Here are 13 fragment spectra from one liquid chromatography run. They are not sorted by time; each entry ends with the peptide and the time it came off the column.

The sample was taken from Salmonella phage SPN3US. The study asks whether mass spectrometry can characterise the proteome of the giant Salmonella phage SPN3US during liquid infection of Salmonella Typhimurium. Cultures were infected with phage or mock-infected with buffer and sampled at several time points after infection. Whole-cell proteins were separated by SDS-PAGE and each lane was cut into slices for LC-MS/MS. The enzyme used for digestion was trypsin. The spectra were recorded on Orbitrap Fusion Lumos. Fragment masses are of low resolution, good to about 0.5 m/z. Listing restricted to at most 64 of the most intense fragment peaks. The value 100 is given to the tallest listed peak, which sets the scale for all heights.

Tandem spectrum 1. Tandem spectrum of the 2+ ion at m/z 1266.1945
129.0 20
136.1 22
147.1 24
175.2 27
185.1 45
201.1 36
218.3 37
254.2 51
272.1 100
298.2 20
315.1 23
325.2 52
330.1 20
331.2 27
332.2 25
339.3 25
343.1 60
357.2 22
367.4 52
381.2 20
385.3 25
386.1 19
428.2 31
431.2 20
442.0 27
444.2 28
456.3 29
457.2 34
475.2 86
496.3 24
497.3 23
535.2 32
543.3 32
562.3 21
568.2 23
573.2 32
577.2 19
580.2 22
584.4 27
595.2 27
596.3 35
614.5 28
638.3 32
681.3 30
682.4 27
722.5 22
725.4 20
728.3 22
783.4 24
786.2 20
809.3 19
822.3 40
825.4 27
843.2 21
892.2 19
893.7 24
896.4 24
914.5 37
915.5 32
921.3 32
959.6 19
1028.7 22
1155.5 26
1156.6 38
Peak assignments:
y(1) +K: 147.1
y(2) +A: 218.3
y(3) +L: 331.2
y(4) +I: 444.2
y(5) +V: 543.3
y(6) +A: 614.5
y(9) +DGQ: 914.5
b(2) +AI: 185.1
b(3) +S: 272.1
b(4) +L: 385.3
b(5) +A: 456.3
y(1)-18: 129.0
y(2)-17: 201.1
y(6)-18: 596.3
y(7)-17: 725.4
b(3)-18: 254.2
a(4): 357.2
Imm-Y: 136.1
Matches:
  AISLAPDFDYALVQIDGQAVILAK [0.99]
Recorded at 136.6 min

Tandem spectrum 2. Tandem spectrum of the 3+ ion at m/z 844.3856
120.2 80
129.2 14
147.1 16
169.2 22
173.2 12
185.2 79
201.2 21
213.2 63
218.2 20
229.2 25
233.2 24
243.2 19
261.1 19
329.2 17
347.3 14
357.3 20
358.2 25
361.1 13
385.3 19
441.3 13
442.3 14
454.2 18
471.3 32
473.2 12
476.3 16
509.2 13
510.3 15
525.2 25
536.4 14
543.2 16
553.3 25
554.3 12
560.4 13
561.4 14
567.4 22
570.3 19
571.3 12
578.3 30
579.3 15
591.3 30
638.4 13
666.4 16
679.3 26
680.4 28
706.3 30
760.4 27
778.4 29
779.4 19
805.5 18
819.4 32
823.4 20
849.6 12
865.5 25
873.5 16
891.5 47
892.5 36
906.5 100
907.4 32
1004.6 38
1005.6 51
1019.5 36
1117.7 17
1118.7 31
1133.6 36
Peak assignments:
y(1) +K: 147.1
y(2) +A: 218.2
y(3) +E: 347.3
y(4) +E: 476.3
y(6) +DD: 706.3
y(7) +I: 819.4
y(8) +S: 906.5
y(9) +I: 1019.5
y(9)^2+: 510.3
b(2) +LV: 213.2
b(7): 823.4
y(1)-18: 129.2
y(2)-17: 201.2
y(3)-18: 329.2
a(2): 185.2
y(5) or b(5): 591.3
Imm-F: 120.2
y(8) isotope: 907.4
Matches:
  LVMSC(cam)MTPATDGTFISIDDEEAK [0.99]
Recorded at 81.9 min

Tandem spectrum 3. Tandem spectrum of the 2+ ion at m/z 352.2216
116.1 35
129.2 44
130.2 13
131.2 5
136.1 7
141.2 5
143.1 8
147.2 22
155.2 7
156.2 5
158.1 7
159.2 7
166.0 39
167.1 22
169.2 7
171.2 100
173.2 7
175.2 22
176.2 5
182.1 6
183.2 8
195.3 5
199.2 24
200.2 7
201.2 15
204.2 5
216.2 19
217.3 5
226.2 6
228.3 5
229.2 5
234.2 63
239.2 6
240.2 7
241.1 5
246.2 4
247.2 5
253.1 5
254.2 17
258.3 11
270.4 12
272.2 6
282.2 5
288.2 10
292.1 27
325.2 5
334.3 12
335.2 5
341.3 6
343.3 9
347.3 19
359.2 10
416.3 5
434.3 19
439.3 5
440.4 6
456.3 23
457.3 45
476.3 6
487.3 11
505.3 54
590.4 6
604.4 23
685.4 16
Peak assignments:
y(1) +K: 147.2
y(2) +S: 234.2
y(3) +L: 347.3
y(4) +S: 434.3
y(5) +A: 505.3
y(6) +V: 604.4
b(2) +VV: 199.2
b(3) +A: 270.4
y(1)-18: 129.2
y(2)-18: 216.2
y(4)-18: 416.3
y(5)-18: 487.3
a(2): 171.2
p-18^2+: 343.3
Matches:
  VVASLSK [0.99]
Recorded at 36.6 min

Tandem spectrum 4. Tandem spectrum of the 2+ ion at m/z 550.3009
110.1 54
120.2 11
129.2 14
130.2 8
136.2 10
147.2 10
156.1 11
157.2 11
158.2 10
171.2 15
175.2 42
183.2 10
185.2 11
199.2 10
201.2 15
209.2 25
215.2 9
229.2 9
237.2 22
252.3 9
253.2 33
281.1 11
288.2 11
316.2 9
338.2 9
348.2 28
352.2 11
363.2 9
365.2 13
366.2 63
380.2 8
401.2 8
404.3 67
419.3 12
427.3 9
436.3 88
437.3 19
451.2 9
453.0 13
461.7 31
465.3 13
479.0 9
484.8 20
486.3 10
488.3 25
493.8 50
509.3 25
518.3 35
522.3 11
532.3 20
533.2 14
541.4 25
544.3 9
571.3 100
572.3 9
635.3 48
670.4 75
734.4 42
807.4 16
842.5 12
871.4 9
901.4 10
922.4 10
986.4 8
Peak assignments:
y(1) +R: 175.2
y(2) +L: 288.2
y(3) +L: 401.2
y(4) +S: 488.3
y(5) +M(ox): 635.3
y(6) +V: 734.4
y(7) +H: 871.4
y(7)^2+: 436.3
y(8) +D: 986.4
y(8)^2+: 493.8
b(2) +ID: 229.2
b(3) +H: 366.2
b(4) +V: 465.3
b(3)-18: 348.2
a(2): 201.2
a(3): 338.2
p-18^2+: 541.4
Imm-H: 110.1
Matches:
  IDHVM(ox)SLLR [0.99]
Recorded at 45.8 min

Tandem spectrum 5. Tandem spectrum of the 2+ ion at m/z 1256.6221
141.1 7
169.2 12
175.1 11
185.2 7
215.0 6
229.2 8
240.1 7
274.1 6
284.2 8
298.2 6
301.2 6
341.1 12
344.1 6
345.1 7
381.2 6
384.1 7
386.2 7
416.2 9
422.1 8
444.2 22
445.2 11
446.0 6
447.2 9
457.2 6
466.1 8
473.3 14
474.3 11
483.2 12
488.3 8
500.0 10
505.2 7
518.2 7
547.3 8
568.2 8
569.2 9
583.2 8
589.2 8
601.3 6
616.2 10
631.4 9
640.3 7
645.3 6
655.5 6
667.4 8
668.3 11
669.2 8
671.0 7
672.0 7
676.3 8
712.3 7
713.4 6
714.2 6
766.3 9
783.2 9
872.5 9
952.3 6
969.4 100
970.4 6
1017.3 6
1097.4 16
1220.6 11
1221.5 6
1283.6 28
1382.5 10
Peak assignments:
y(1) +R: 175.1
y(4) +LAG: 416.2
y(5) +M: 547.3
y(6) +E: 676.3
y(8) +PV: 872.5
y(9) +P: 969.4
y(10) +Q: 1097.4
y(11) +W: 1283.6
y(12) +V: 1382.5
b(4): 386.2
b(5) +N: 500.0
b(7) +PA: 668.3
b(8) +D: 783.2
b(10) +YA: 1017.3
y(2)-17: 215.0
y(9)-17: 952.3
b(5)-17: 483.2
b(8)-17: 766.3
a(6): 569.2
a(7): 640.3
y(9) isotope: 970.4
Matches:
  VGDNNPADYALVWQPPVEMLAGR [0.99]
Recorded at 96.8 min

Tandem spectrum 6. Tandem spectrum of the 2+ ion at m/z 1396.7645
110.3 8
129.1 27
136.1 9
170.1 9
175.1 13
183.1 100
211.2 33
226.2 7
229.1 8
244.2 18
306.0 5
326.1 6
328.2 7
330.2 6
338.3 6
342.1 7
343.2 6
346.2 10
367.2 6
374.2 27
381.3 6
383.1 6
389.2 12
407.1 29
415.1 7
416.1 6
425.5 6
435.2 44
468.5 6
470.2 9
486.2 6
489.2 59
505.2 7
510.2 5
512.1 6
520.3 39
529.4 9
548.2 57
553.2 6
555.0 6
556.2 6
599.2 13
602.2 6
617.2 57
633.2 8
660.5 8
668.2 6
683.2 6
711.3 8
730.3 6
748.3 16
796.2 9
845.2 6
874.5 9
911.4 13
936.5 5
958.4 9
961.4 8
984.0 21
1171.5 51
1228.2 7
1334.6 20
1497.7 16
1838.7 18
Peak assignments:
y(1) +R: 175.1
y(5): 529.4
y(6) +M: 660.5
y(8) +TL: 874.5
y(9) +S: 961.4
y(11) +PL: 1171.5
y(12) +Y: 1334.6
y(13) +Y: 1497.7
y(16) +PMI: 1838.7
y(17)^2+ +K: 984.0
y(21)^2+: 1228.2
b(3) +(pyro)-QLL: 338.3
b(4) +P: 435.2
b(5) +I: 548.2
b(6) +Y: 711.3
y(3)-17: 328.2
y(5)-17: 512.1
b(8)-18: 936.5
a(4): 407.1
a(5): 520.3
a(6): 683.2
Imm-Y: 136.1
Matches:
  (pyro)-QLLPIYDKPMIYYPLSTLMLAGIR [0.99]
Recorded at 128.6 min

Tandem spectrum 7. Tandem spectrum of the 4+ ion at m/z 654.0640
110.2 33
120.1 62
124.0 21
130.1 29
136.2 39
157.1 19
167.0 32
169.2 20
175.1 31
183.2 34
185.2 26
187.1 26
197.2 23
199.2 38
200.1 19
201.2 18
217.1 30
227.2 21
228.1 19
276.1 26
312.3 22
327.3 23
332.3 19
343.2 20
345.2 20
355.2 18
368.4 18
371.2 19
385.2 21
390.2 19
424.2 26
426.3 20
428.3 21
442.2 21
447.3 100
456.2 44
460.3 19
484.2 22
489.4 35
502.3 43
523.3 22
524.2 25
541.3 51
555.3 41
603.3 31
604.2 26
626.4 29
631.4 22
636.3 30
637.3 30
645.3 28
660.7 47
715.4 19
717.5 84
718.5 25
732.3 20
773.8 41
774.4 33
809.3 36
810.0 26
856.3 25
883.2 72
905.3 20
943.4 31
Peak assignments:
y(1) +R: 175.1
y(4) +EGK: 489.4
y(6) +KD: 732.3
y(10)^2+: 603.3
y(12)^2+ +LD: 717.5
y(13)^2+ +I: 773.8
y(14)^2+ +A: 809.3
y(15)^2+ +F: 883.2
b(3) +GM(ox)A: 276.1
y(1)-18: 157.1
y(3)-17: 343.2
y(6)-17: 715.4
b(2)-18: 187.1
y(11)^2+ or y(17)^3+: 660.7
Imm-F: 120.1
Matches:
  GM(ox)AAC(cam)QTLFAILDSEQEKDEGKR [0.99]
Recorded at 84.1 min

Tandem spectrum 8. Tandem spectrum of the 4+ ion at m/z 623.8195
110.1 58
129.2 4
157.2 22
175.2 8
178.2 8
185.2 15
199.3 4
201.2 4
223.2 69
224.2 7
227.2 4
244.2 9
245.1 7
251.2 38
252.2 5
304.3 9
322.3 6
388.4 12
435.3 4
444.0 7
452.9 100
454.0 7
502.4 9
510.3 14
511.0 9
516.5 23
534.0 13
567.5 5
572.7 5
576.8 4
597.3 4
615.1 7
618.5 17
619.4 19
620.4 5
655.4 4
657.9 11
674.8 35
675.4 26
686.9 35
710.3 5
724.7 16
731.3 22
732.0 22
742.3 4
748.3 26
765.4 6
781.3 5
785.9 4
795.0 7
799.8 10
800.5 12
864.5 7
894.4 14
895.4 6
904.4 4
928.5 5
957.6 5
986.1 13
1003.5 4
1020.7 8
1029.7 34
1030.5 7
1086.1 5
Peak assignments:
y(1) +R: 175.2
y(5): 619.4
y(6)^2+ +R: 388.4
y(7) +E: 904.4
y(7)^2+: 452.9
y(8)^2+ +D: 510.3
y(11)^2+ +ITD: 674.8
y(12)^2+ +I: 731.3
y(13)^2+ +H: 799.8
y(13)^3+: 534.0
y(14)^2+ +E: 864.5
y(16)^2+ +GE: 957.6
y(18)^2+ +SG: 1029.7
y(18)^3+: 686.9
y(19)^2+ +L: 1086.1
y(19)^3+: 724.7
b(2) +HI: 251.2
b(3) +A: 322.3
b(4) +L: 435.3
b(8): 765.4
b(9) +E: 894.4
b(10)^2+ +H: 516.5
b(15)^2+: 795.0
y(1)-18: 157.2
y(2)-18: 244.2
y(18)-18^2+: 1020.7
b(3)-18: 304.3
a(2): 223.2
y(10)^2+ or b(7)-18: 618.5
y(17)^3+ or b(18)^3+: 657.9
y(17)^2+ or b(18)^2+: 986.1
Imm-H: 110.1
y(5) isotope: 620.4
b(9) isotope: 895.4
Matches:
  HIALSGGEEHIITDDERPFISR [0.99]
Recorded at 60.5 min

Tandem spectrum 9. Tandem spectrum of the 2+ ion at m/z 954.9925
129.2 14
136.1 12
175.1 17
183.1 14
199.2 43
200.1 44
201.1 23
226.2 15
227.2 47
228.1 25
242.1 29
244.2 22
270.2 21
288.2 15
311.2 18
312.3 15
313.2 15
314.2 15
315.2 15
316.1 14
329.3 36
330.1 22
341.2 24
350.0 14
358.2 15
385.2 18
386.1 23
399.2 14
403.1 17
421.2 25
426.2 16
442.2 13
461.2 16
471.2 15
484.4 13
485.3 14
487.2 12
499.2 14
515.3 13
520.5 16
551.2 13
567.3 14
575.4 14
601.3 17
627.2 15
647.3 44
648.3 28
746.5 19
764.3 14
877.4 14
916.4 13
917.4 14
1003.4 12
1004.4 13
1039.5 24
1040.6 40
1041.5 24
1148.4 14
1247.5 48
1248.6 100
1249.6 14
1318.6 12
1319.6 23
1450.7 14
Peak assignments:
y(1) +R: 175.1
y(3) +VF: 421.2
y(5) +PE: 647.3
y(6) +V: 746.5
y(8) +GL: 916.4
y(9) +S: 1003.4
y(11) +PF: 1247.5
y(12) +A: 1318.6
b(2) +LQ: 242.1
b(3) +S: 329.3
b(3)-18: 311.2
b(4)-18: 442.2
Matches:
  LQSMMAPFSGLVPEVFR [0.99]
Recorded at 101.4 min

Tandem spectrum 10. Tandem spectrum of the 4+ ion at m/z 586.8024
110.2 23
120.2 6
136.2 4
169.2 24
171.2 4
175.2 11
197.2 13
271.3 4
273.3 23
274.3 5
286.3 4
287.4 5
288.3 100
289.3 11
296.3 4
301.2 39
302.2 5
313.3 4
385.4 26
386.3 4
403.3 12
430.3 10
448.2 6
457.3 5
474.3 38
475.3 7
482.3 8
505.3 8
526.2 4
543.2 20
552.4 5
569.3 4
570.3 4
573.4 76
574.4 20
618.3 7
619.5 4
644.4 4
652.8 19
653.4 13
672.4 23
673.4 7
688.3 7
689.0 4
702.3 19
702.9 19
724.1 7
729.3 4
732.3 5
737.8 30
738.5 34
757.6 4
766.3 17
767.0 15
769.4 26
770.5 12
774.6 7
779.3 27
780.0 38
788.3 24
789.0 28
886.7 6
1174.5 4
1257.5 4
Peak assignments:
y(1) +R: 175.2
y(2) +I: 288.3
y(3) +D: 403.3
y(4) +A: 474.3
y(5) +V: 573.4
y(5)^2+: 287.4
y(6) +V: 672.4
y(7) +P: 769.4
y(7)^2+: 385.4
b(2) +HY: 301.2
b(3) +F: 448.2
b(4) +G: 505.3
b(5) +I: 618.3
b(6) +N: 732.3
b(10)^2+: 652.8
b(11)^2+ +V: 702.3
b(12)^2+ +A: 737.8
b(13)^2+ +T: 788.3
b(15)^2+ +PV: 886.7
y(2)-17: 271.3
y(4)-17: 457.3
y(11)-18^2+: 569.3
b(3)-18: 430.3
b(13)-18^2+: 779.3
a(2): 273.3
Imm-H: 110.2
Imm-F: 120.2
Imm-Y: 136.2
y(4) isotope: 475.3
y(5) isotope: 574.4
b(5) isotope: 619.5
y(6) isotope: 673.4
y(7) isotope: 770.5
Matches:
  HYFGINWDRDVATPVVADIR [0.99]
Recorded at 78.2 min

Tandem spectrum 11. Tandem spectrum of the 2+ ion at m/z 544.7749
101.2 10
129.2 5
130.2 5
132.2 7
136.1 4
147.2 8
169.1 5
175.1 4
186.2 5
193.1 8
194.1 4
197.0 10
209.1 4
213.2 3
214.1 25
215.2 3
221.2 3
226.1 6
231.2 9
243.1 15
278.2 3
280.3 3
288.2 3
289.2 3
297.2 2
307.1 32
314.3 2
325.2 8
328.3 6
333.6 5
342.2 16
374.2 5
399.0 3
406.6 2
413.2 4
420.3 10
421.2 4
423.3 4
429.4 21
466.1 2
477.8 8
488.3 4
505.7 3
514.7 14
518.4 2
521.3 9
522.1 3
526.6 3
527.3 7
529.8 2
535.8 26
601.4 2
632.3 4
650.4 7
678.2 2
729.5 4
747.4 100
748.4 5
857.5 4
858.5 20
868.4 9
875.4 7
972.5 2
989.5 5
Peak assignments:
y(1) +K: 147.2
y(2) +C(cam): 307.1
y(3) +I: 420.3
y(4) +T: 521.3
y(5) +E: 650.4
y(6) +P: 747.4
y(6)^2+: 374.2
y(7) +Q: 875.4
y(8) +N: 989.5
b(2) +VN: 214.1
b(3) +Q: 342.2
y(2)-18: 289.2
y(5)-18: 632.3
y(6)-18: 729.5
y(7)-17: 858.5
y(7)-18^2+: 429.4
y(8)-17: 972.5
b(2)-17: 197.0
b(3)-17: 325.2
a(3): 314.3
p-18^2+: 535.8
y(4) isotope: 522.1
y(6) isotope: 748.4
Matches:
  VNQPETIC(cam)K [0.99]
Recorded at 37.5 min

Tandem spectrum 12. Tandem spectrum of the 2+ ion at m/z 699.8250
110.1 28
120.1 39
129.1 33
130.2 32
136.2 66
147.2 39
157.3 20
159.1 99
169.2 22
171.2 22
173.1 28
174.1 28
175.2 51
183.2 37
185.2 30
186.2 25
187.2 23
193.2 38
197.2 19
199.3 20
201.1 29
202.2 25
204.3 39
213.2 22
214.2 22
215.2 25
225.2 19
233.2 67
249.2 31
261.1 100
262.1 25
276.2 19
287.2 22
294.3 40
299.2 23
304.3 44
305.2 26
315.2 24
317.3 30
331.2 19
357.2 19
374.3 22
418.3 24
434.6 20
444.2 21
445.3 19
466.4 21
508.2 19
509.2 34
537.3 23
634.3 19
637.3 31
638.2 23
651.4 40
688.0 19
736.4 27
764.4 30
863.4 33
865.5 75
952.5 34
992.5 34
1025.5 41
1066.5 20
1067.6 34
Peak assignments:
y(1) +K: 147.2
y(2) +F: 294.3
y(4) +GD: 466.4
y(5) +A: 537.3
y(6) +N: 651.4
y(7) +I: 764.4
y(8) +T: 865.5
y(9) +C(cam): 1025.5
b(2) +ME: 261.1
b(3) +L: 374.3
y(1)-18: 129.1
y(2)-18: 276.2
a(2): 233.2
y(11)^2+ or y(6)-17: 634.3
Imm-F: 120.1
Matches:
  MELC(cam)TINAGDFK [0.99]
Recorded at 70.2 min

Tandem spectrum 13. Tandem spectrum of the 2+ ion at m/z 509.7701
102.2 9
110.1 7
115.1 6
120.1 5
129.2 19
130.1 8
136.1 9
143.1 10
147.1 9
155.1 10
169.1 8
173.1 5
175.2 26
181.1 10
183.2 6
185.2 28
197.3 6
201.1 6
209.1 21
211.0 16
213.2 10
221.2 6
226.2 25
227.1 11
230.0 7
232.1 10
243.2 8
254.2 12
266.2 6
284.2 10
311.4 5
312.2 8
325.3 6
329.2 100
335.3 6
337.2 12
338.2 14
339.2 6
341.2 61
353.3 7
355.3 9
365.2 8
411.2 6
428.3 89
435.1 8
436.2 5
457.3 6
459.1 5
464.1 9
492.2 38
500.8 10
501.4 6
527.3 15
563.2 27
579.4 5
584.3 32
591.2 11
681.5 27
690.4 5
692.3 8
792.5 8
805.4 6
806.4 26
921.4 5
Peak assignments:
y(1) +R: 175.2
y(2) +G: 232.1
y(3) +P: 329.2
y(4) +V: 428.3
y(5) +V: 527.3
y(6) +G: 584.3
y(7) +P: 681.5
y(7)^2+: 341.2
b(2) +(pyro)-QP: 209.1
b(3) +E: 338.2
b(4) +P: 435.1
b(5) +G: 492.2
b(6) +V: 591.2
b(7) +V: 690.4
y(3)-17: 312.2
y(4)-17: 411.2
y(8)-18: 792.5
a(2): 181.1
a(6): 563.2
p-18^2+: 500.8
Matches:
  (pyro)-QPEPGVVPGR [0.99]
Recorded at 48.1 min